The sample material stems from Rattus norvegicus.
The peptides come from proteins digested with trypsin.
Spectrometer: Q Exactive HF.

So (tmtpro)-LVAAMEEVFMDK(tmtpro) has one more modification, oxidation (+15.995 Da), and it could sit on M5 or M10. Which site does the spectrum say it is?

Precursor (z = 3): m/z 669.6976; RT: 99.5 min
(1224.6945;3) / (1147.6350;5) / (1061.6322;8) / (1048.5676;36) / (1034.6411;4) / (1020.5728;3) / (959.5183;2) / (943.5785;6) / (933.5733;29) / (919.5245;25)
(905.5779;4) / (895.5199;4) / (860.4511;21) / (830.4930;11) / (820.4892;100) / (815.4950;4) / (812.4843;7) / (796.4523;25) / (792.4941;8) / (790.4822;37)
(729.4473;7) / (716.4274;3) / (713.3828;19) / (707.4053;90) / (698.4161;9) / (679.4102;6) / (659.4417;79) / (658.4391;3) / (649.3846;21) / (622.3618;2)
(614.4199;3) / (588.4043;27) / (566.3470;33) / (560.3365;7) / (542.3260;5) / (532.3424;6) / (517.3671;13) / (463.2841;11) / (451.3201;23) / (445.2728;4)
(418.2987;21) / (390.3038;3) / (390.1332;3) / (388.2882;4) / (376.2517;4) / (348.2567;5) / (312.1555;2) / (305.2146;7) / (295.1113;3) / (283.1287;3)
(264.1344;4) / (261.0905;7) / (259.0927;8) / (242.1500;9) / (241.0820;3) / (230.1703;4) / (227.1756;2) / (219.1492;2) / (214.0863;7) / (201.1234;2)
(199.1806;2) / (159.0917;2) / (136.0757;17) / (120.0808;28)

The site is M10, that is, (tmtpro)-LVAAMEEVFM(ox)DK(tmtpro). The fragment evidence, b5 at 790.4822, b6 at 919.5245 and b7 at 1048.5676, agrees with M10 but not with M5.

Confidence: 0.99
Ions assigned: imm(F) = 120.0808, int. EE-H2O = 241.0820, int. VAA = 242.1500, int. EE = 259.0927, int. ME = 261.0905, int. FM(ox) = 295.1113, tag ion = 305.2146, int. MEE = 390.1332, a1 = 390.3038, b1 = 418.2987, y1 = 451.3201, b2 = 517.3671, y2 = 566.3470, b3 = 588.4043, y3-CH4SO = 649.3846, b4 = 659.4417, y3 = 713.3828, b5 = 790.4822, y4-CH4SO = 796.4523, y4 = 860.4511, y5-CH4SO = 895.5199, b6 = 919.5245, y5 = 959.5183, a7 = 1020.5728, b7 = 1048.5676, b8 = 1147.6350